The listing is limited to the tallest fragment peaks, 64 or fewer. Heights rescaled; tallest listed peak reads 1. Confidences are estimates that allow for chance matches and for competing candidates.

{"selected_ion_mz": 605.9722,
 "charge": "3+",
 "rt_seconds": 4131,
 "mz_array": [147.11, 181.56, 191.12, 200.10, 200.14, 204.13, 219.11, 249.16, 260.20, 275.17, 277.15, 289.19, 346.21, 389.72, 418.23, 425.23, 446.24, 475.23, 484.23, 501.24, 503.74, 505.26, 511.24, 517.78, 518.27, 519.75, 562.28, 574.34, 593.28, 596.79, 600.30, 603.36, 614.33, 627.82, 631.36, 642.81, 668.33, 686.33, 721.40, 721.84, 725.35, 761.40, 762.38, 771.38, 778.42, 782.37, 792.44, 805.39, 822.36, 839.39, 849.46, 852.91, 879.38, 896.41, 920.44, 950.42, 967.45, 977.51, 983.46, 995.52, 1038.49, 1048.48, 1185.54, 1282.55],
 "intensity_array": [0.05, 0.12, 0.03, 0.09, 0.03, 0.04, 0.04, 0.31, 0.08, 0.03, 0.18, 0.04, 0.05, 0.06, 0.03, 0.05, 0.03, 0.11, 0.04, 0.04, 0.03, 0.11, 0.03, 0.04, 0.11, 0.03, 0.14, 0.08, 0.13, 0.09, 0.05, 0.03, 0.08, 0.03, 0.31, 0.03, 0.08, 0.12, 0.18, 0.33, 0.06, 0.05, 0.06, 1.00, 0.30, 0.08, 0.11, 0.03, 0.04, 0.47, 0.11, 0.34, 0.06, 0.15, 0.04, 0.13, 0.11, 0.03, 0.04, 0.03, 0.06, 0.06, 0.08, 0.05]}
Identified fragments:
147.11,y1
289.19,y3
418.23,y4
505.26,y5
668.33,y6
782.37,y7
839.39,y8
967.45,y9
484.23,y9++
1038.49,y10
519.75,y10++
1185.54,y11
593.28,y11++
518.27,b4
631.36,b5
778.42,b6
389.72,b6++
849.46,b7
425.23,b7++
977.51,b8
517.78,b9++
200.14,y2-H2O
822.36,y8-NH3
950.42,y9-NH3
475.23,y9-H2O++
511.24,y10-NH3++
501.24,b4-NH3
614.33,b5-NH3
761.40,b6-NH3
603.36,a5
600.30,precursor-NH3+++
191.12,internal-FA-CO
200.10,internal-AQ
219.11,internal-FA
446.24,internal-FNAL
Leading candidate: (+57.02)-KFNALFAQGNYSEAAK
Confidence: 45%
Could also be: K(+57.02)FNALFAQGNYSEAAK (25%)
These differ only in where the modification sits.

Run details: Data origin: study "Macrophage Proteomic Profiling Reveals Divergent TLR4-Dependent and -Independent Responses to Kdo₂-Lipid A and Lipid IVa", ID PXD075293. This sample is of Mus musculus origin. Sample conditions: strain: immortalized bone-marrow-derived macrophages (iBMDM); material: cells; genotype: wild type; treatment: Pam3CSK4 priming then transfected Kdo2-lipid A (double stimulation); time: 6 h priming then 24 h transfection. Digestion enzyme: trypsin. Fragmentation: HCD; instrument: LTQ Orbitrap Elite.